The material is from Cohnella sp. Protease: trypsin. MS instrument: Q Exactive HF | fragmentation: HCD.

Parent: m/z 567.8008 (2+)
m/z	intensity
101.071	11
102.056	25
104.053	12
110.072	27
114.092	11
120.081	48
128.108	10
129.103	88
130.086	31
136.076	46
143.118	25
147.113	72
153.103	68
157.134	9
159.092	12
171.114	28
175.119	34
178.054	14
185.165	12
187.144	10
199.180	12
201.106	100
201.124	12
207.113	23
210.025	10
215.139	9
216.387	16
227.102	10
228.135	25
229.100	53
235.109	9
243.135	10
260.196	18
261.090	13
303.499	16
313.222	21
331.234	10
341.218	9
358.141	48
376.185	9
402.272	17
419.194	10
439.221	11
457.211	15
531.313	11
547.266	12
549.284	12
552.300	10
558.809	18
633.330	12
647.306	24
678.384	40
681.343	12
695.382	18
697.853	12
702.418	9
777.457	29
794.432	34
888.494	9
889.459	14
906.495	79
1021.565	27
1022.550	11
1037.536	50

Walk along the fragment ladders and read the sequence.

Precursor at m/z 567.8008 and 2+, hence neutral mass 1133.587 Da.

Take water plus a proton (19.018) as the start and read the y series from the C-terminus:
y1 147.113: +128.095 = K
y2 260.196: +113.083 = L/I
y3 331.234: +71.038 = A
y4 402.272: +71.038 = A
y5 531.313: +129.041 = E
y6 678.384: +147.071 = F
y7 777.457: +99.073 = V
y8 906.495: +129.038 = E
y9 1037.536: +131.041 = M
Remainder from the last y ion to MH+: 97.06 = P

Take a proton (1.007) as the start and read the b series from the N-terminus:
b2 229.100: +228.093 = possibly D + L/I, or E + V, or M + P, or N + N (order not shown)
b3 358.141: +129.041 = E
b4 457.211: +99.070 = V

Peptide match PMEVFEAAIK; calc. mass 1133.579 Da. The ladders do not distinguish L from I.

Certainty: confident, 99%
Peak labels:
201.106  a2
129.103  y1-H2O
906.495  y8
147.113  y1
229.100  b2
1037.536  y9
120.081  immonium F
358.141  b3
678.384  y6
130.086  y1-NH3
777.457  y7
102.056  immonium E
313.222  y3-H2O
260.196  y2
402.272  y4
457.211  b4
889.459  y8-NH3
261.090  int ME
104.053  immonium M
531.313  y5
331.234  y3
419.194  int FEAA
376.185  int EVF
888.494  y8-H2O